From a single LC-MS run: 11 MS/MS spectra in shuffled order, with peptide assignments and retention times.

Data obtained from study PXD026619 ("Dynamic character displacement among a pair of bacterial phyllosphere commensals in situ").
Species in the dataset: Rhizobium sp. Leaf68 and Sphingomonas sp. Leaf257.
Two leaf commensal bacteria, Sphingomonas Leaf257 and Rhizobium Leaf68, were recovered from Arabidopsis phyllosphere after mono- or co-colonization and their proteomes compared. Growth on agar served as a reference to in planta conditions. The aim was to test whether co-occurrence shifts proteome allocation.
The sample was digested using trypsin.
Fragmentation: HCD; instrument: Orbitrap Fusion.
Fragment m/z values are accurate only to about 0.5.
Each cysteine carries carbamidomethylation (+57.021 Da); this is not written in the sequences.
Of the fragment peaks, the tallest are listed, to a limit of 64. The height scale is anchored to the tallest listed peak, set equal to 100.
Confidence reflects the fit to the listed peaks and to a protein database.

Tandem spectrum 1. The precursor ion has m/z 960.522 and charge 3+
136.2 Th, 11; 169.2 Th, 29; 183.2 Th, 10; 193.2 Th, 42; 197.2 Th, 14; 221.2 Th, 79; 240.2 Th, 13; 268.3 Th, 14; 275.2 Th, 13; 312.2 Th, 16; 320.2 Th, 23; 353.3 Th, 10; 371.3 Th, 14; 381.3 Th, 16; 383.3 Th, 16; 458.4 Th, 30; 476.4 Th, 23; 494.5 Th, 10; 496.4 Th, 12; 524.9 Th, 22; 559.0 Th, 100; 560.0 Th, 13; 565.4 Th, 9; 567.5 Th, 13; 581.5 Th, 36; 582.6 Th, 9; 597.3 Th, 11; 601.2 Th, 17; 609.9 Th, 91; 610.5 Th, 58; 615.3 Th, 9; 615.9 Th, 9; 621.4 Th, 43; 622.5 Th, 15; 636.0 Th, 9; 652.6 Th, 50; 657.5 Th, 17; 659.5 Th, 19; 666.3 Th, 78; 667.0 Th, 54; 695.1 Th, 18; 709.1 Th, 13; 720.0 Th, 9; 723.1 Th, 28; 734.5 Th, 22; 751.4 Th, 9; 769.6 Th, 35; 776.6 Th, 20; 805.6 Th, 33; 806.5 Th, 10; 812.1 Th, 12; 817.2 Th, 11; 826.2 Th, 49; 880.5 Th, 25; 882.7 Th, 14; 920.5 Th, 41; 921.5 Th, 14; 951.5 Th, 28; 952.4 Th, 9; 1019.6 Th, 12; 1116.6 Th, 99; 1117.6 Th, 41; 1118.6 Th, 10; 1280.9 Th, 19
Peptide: GYVPAASNRPADAPIGLIPVDALYSPVR
Probability correct: 99%
Alternatives: none in contention
Annotated peaks:
136.2  immonium Y
193.2  a2
221.2  b2
320.2  b3
353.3  y3-H2O
371.3  y3
458.4  y4
559.0  y10^2
621.4  y5
622.5  y5 M+1
636.0  b13^2
734.5  y6
769.6  b16^2
805.6  y7 or y15^2
826.2  b17^2
882.7  b18^2
920.5  y8
921.5  y8 M+1
1019.6  y9
1116.6  y10
1117.6  y10 M+1
1280.9  y25^2
Retention time: 101.6 min

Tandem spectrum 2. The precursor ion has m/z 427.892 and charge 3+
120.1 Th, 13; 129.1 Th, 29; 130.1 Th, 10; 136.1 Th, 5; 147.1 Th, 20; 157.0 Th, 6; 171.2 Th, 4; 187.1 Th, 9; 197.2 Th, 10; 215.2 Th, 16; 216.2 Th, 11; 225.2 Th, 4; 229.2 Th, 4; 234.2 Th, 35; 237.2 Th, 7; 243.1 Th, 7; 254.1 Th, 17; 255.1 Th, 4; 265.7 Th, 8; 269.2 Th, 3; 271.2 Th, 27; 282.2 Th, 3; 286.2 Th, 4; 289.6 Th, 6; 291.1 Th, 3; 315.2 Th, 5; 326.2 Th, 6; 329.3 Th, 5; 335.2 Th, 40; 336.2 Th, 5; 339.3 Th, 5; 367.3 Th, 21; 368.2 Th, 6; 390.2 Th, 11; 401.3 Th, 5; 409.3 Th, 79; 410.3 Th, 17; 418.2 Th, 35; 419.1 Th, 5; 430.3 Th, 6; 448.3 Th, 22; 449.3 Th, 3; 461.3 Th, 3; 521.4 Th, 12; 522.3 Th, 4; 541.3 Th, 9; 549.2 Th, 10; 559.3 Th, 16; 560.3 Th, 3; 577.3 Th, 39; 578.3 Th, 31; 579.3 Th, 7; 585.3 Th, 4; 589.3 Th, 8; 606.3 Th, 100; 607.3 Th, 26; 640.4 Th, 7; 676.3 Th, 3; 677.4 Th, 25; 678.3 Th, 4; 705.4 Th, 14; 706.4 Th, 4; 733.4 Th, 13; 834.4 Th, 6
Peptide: NRFMGVELTSK
Probability correct: 99%
Alternatives: none in contention
Annotated peaks:
120.1  immonium F
129.1  y1-H2O
136.1  b2^2
147.1  y1
234.2  y2
243.1  a2
254.1  b2-NH3
271.2  b2
335.2  y3
367.3  y7^2
390.2  a3
401.3  b3-NH3
418.2  b3
419.1  b3 M+1
430.3  y4-H2O
448.3  y4
449.3  y4 M+1
549.2  b4
559.3  b10-H2O^2 or y5-H2O
577.3  y5
589.3  b5-NH3
606.3  b5
607.3  b5 M+1
676.3  y6
705.4  b6
706.4  b6 M+1
733.4  y7
834.4  b7
Retention time: 49.2 min

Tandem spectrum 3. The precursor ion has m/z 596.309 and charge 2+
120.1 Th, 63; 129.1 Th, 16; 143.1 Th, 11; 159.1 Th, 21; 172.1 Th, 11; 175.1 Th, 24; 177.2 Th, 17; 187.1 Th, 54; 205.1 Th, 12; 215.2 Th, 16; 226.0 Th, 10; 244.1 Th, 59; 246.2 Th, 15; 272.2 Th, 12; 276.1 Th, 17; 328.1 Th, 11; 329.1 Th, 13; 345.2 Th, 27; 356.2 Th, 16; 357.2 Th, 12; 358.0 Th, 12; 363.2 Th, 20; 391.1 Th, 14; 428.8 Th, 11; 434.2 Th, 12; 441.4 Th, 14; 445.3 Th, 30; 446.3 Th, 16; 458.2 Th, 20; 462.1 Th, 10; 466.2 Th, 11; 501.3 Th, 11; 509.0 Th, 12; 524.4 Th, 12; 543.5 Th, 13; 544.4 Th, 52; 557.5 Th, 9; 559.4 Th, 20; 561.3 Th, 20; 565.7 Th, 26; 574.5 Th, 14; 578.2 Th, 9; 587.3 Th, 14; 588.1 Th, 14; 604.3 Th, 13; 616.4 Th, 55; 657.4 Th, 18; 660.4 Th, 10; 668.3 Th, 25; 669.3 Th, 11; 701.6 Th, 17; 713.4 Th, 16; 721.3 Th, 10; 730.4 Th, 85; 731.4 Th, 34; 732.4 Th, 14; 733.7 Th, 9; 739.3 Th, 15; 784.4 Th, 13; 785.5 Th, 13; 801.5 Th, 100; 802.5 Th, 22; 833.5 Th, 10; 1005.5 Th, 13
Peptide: DAGFANGTIVAR
Probability correct: 99%
Alternatives: none in contention
Annotated peaks:
120.1  immonium F
159.1  a2
175.1  y1
187.1  b2
226.0  b3-H2O
244.1  b3
246.2  y2
345.2  y3
363.2  a4
391.1  b4
434.2  a5
458.2  y4
462.1  b5
559.4  y5
587.3  parent-H2O^2
616.4  y6
713.4  y7-NH3
730.4  y7
731.4  y7 M+1
801.5  y8
802.5  y8 M+1
1005.5  y10
Retention time: 46.1 min

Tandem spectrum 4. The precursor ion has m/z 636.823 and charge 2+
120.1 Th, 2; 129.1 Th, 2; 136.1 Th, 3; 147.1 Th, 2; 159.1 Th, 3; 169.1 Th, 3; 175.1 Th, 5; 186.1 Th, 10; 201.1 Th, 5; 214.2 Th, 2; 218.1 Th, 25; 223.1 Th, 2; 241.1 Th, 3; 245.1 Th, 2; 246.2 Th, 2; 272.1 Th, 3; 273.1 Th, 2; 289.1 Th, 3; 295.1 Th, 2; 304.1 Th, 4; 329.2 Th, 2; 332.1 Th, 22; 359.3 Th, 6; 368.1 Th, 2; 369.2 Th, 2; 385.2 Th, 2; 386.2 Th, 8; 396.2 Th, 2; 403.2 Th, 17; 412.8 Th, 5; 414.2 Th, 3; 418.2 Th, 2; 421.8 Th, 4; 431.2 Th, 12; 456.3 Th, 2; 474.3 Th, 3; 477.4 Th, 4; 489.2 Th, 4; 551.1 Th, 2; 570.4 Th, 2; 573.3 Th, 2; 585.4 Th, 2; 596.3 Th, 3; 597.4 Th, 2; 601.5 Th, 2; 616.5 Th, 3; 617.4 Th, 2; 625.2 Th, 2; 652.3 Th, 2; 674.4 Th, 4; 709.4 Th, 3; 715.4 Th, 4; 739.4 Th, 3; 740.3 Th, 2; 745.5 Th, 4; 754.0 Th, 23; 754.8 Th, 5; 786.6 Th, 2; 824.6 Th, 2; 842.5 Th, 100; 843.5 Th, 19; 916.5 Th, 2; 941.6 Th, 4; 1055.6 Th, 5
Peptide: GCNVPATVDLAR
Probability correct: 99%
Alternatives: none in contention
Annotated peaks:
175.1  y1
201.1  b2-NH3
218.1  b2
246.2  y2
304.1  a3
332.1  b3
359.3  y3
403.2  a4
414.2  b4-NH3
421.8  y8^2
431.2  b4
474.3  y4
573.3  y5
674.4  y6
745.5  y7
824.6  y8-H2O
842.5  y8
843.5  y8 M+1
941.6  y9
1055.6  y10
Retention time: 44.9 min

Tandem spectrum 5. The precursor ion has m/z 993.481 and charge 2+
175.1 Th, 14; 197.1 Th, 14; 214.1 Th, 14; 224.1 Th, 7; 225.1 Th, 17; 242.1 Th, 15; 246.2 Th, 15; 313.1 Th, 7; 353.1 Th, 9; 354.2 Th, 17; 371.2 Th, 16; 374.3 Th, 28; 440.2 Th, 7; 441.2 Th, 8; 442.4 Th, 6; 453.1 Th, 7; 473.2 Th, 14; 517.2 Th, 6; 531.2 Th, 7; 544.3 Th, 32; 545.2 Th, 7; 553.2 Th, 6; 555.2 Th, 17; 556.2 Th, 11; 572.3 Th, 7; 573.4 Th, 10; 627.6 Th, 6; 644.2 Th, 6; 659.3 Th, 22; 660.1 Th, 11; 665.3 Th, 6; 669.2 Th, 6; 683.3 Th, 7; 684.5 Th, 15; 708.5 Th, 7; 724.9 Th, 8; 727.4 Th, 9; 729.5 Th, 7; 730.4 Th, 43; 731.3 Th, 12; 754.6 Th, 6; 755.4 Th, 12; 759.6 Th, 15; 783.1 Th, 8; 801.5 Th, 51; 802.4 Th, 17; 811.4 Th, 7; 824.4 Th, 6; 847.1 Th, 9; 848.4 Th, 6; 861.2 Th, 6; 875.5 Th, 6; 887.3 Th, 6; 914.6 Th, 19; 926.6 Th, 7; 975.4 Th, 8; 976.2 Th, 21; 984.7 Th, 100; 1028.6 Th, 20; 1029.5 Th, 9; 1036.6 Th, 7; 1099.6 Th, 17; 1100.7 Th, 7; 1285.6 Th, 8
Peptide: QLESDQADANLAADAVQAR
Probability correct: 99%
Alternatives: none in contention
Annotated peaks:
175.1  y1
214.1  a2
224.1  b2-H2O
225.1  b2-NH3
242.1  b2
246.2  y2
353.1  b3-H2O
354.2  b3-NH3
371.2  b3
374.3  y3
440.2  b4-H2O
441.2  b4-NH3
473.2  y4
544.3  y5
545.2  y5 M+1
555.2  b5-H2O
573.4  b5
659.3  y6
683.3  b6-H2O
730.4  y7
731.3  y7 M+1
755.4  b7-NH3
801.5  y8
802.4  y8 M+1
887.3  b8
914.6  y9
984.7  parent-H2O^2
1028.6  y10
1029.5  y10 M+1
1099.6  y11
1100.7  y11 M+1
1285.6  y13
Retention time: 52.4 min

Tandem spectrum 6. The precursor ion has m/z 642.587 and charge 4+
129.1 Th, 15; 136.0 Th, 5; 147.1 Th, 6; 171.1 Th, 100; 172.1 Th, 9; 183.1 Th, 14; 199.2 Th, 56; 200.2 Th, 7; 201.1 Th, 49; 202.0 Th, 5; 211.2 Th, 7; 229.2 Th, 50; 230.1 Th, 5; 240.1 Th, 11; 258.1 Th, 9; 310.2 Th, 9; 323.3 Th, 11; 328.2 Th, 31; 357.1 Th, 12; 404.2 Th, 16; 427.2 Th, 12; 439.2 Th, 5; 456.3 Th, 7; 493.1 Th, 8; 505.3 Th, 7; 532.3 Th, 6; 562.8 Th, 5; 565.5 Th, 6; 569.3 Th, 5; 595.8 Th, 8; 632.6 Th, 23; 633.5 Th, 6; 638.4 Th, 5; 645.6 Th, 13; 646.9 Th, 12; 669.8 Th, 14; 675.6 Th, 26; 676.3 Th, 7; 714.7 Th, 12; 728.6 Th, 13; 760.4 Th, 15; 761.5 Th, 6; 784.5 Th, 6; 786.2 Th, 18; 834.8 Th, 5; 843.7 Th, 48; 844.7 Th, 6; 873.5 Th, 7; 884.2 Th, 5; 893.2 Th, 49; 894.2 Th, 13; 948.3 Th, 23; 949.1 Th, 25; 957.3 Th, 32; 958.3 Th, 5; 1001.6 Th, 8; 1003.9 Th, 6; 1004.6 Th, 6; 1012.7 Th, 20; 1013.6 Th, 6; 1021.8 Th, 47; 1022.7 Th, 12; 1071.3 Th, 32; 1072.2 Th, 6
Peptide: VVEVVEQVDDYYKQIDLKGAEK
Probability correct: 99%
Alternatives: none in contention
Annotated peaks:
129.1  y1-H2O
136.0  immonium Y
147.1  y1
171.1  a2
199.2  b2
310.2  b3-H2O
323.3  y6^2
328.2  b3
404.2  y4
427.2  b4
532.3  y5
565.5  y10^2
595.8  y15^3
645.6  y6
646.9  y11^2
714.7  y18^3
728.6  y12^2
760.4  y7
761.5  y7 M+1
786.2  y13^2
843.7  y14^2
873.5  y8
893.2  y15^2
957.3  y16^2
1001.6  y9
1012.7  y17-H2O^2
1021.8  y17^2
1071.3  y18^2
Retention time: 82.0 min

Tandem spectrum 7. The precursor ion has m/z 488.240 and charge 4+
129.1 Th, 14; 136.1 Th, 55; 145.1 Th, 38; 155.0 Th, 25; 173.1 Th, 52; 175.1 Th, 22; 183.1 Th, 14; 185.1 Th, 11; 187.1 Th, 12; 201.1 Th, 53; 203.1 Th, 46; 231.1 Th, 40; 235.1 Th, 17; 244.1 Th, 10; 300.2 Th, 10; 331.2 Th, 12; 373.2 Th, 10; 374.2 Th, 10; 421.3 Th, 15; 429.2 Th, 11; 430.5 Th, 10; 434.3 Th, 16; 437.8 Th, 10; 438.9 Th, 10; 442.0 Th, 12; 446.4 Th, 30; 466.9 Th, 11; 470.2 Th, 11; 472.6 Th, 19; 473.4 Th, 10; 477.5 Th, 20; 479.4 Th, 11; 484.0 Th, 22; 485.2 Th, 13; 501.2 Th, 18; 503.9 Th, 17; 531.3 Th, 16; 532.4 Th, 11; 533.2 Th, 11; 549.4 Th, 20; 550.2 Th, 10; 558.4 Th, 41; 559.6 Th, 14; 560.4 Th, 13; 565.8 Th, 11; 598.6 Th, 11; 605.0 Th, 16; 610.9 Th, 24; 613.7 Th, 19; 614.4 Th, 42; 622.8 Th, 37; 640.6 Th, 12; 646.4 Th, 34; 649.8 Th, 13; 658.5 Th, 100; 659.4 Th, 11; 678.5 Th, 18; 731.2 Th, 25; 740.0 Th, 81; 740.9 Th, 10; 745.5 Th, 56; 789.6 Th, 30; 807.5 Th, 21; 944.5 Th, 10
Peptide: ATAEVYAENGHEEKFVR
Probability correct: 99%
Alternatives: none in contention
Annotated peaks:
136.1  immonium Y
145.1  a2
173.1  b2
175.1  y1
244.1  b3
373.2  b4
421.3  y3
484.0  parent-H2O^4
501.2  y8^2
503.9  b10^2
531.3  y4-H2O
549.4  y4
558.4  y9^2
622.8  y10^2
658.5  y11^2
678.5  y5
740.0  y12^2
789.6  y13^2
807.5  y6
944.5  y7
Retention time: 31.9 min

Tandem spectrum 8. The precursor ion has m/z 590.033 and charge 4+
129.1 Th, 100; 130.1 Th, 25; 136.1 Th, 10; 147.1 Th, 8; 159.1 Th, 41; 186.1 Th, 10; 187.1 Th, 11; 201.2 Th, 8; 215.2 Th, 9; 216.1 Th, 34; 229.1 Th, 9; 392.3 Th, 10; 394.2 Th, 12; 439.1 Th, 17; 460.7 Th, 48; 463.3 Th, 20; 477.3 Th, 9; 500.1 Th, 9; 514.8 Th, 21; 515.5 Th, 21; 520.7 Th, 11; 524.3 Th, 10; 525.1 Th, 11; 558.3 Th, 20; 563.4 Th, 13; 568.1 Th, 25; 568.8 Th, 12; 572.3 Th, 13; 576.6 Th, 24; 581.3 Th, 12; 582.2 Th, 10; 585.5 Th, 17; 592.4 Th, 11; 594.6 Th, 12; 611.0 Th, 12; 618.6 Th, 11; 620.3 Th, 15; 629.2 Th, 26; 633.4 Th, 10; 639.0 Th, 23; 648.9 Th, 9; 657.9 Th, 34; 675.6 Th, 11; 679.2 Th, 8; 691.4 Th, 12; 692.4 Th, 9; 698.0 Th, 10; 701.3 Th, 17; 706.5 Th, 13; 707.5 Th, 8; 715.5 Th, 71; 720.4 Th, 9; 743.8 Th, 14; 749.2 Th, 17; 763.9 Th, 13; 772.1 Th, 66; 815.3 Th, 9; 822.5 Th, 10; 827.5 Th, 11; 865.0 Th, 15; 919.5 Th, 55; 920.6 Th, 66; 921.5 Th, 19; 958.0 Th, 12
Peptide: AGKGEDAWLDMCRGPHLASTGK
Probability correct: 99%
Alternatives: none in contention
Annotated peaks:
129.1  b2
147.1  y1
159.1  immonium W
392.3  y4
463.3  y5
558.3  b6
592.4  y11^2
657.9  y12^2
715.5  y13^2
772.1  y14^2
865.0  y15^2
958.0  y17^2
Retention time: 51.9 min

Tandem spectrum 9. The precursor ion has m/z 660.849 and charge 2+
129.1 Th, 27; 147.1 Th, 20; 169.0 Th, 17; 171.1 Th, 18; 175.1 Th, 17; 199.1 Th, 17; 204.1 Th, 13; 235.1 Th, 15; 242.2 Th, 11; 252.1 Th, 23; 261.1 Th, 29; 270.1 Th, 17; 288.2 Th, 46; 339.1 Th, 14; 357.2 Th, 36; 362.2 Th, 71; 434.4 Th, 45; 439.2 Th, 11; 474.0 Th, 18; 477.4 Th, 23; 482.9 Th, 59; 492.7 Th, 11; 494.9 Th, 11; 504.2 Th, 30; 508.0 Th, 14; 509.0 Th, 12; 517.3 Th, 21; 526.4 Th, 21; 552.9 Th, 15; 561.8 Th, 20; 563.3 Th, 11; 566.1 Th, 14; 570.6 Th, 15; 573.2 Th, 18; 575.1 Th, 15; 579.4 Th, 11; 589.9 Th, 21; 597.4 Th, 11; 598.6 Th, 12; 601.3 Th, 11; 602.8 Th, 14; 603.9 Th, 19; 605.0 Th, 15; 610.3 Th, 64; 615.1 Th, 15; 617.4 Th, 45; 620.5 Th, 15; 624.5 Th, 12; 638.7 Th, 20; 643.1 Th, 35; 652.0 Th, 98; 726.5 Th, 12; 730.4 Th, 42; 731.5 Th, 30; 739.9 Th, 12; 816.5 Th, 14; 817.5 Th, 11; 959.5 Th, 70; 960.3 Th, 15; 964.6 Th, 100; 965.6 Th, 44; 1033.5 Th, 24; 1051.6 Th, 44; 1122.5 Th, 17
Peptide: RFEALNIDTGGK
Probability correct: 99%
Alternatives: none in contention
Annotated peaks:
129.1  y1-H2O or a1
147.1  y1
204.1  y2
261.1  y3
362.2  y4
504.2  b4
573.2  y6-NH3
617.4  b5
652.0  parent-H2O^2
816.5  a7
959.5  b8
960.3  b8 M+1
Retention time: 45.8 min

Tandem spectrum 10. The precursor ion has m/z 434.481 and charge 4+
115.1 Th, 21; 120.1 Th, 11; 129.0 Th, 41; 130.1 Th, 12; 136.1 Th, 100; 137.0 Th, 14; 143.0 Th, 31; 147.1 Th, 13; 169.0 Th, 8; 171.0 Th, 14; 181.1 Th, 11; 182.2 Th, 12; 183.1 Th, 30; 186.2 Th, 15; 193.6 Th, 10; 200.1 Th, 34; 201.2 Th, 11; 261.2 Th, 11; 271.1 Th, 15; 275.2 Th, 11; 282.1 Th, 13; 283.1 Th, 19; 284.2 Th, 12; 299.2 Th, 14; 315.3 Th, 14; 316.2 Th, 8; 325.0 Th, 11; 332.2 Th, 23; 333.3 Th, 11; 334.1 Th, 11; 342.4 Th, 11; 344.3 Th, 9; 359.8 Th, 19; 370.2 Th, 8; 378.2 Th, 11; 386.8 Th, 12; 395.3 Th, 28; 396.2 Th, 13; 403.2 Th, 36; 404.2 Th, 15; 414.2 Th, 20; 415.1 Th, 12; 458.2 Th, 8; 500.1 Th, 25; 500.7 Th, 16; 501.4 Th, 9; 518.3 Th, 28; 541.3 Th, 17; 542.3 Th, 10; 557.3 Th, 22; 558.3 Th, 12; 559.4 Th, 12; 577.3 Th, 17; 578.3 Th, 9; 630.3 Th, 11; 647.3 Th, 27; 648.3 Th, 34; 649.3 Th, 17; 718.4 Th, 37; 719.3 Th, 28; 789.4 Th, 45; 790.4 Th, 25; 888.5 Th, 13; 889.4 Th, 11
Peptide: KSTPYAAQVAAEDAGKK
Probability correct: 99%
Alternatives: none in contention
Annotated peaks:
129.0  y1-H2O
136.1  immonium Y
147.1  y1
275.2  y2
299.2  b3-H2O
332.2  y3
395.3  y8^2
403.2  y4
414.2  b4
518.3  y5
577.3  b5
630.3  b6-H2O or y6-NH3
647.3  y6
648.3  b6
649.3  b6 M+1
718.4  y7
789.4  y8
790.4  y8 M+1
888.5  y9
Retention time: 24.5 min

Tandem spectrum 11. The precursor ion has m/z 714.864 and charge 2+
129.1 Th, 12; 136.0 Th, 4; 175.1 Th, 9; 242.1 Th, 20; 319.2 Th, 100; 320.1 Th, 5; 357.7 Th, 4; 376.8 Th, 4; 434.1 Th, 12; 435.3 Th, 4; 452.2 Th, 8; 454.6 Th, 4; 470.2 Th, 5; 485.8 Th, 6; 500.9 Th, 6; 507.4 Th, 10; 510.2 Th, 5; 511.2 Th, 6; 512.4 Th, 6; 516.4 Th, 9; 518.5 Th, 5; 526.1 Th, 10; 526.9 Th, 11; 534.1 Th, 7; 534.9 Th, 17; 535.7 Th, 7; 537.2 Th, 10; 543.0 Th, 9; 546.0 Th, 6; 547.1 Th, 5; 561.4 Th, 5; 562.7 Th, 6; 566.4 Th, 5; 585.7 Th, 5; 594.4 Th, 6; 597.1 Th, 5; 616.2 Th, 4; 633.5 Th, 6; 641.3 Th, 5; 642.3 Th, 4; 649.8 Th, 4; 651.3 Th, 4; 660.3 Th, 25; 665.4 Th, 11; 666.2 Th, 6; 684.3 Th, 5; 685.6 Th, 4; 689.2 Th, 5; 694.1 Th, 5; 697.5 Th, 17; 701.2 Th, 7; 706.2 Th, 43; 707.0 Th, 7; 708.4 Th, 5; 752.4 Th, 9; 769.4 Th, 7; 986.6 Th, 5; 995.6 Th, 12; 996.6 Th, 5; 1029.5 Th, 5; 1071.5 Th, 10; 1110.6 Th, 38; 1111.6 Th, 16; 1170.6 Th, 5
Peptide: IQVANSRPEDSGR
Probability correct: 99%
Alternatives: none in contention
Annotated peaks:
175.1  y1
242.1  b2
319.2  y3
434.1  y4
435.3  y4 M+1
452.2  y8^2
526.1  b5
594.4  y11^2
660.3  y6
706.2  parent-H2O^2
752.4  b7-NH3
769.4  b7
995.6  b9
996.6  b9 M+1
1071.5  y10-NH3
1110.6  b10
1111.6  b10 M+1
1170.6  y11-NH3
Retention time: 17.1 min